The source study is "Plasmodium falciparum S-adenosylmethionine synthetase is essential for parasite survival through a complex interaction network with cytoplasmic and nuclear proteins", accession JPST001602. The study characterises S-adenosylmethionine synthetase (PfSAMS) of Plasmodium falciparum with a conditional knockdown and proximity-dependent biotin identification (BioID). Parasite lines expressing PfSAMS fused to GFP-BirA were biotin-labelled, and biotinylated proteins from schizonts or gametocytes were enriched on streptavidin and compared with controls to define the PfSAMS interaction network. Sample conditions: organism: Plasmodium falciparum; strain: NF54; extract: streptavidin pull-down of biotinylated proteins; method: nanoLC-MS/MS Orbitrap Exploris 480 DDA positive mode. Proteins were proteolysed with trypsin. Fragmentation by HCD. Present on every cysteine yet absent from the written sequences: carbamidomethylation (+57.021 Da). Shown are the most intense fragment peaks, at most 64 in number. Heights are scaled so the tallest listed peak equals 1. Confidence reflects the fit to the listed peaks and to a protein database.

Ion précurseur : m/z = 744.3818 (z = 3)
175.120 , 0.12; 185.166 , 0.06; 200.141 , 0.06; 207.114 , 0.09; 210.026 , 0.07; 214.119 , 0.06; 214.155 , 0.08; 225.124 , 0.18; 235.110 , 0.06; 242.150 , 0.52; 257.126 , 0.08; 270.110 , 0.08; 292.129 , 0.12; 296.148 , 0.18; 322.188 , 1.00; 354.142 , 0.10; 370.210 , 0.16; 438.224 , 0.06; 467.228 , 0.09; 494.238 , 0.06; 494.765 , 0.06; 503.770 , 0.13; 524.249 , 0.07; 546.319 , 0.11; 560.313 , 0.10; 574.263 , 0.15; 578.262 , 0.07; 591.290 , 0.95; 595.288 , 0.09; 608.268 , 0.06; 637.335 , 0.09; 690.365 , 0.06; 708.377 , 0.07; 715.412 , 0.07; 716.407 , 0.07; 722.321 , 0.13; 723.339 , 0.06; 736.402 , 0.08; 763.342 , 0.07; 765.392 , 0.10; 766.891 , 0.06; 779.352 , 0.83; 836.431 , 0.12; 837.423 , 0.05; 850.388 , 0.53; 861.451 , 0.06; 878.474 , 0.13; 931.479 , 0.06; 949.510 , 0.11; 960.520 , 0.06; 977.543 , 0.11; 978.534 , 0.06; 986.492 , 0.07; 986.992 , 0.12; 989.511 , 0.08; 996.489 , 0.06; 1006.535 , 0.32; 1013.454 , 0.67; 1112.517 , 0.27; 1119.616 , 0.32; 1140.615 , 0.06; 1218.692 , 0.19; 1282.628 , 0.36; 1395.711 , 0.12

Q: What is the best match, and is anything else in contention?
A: IQQISEHIGIVYAGMPGDFR, 99%

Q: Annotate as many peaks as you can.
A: {"175.120": "y1", "322.188": "y2", "494.238": "y4", "591.290": "y5", "296.148": "y5^2", "722.321": "y6", "779.352": "y7", "850.388": "y8", "1013.454": "y9", "1112.517": "y10", "1282.628": "y12", "1395.711": "y13", "766.891": "y14^2", "931.479": "y17^2", "242.150": "b2", "370.210": "b3", "836.431": "b7", "949.510": "b8", "1006.535": "b9", "503.770": "b9^2", "1119.616": "b10", "560.313": "b10^2", "1218.692": "b11", "574.263": "y5-NH3", "986.492": "y18-H2O^2", "986.992": "y18-NH3^2", "225.124": "b2-NH3", "989.511": "b9-NH3", "494.765": "b9-H2O^2", "214.155": "a2", "978.534": "a9", "207.114": "YA-CO internal", "235.110": "YA internal", "257.126": "QQ internal", "270.110": "PGD internal", "292.129": "YAG internal", "354.142": "SEH internal", "467.228": "ISEH internal"}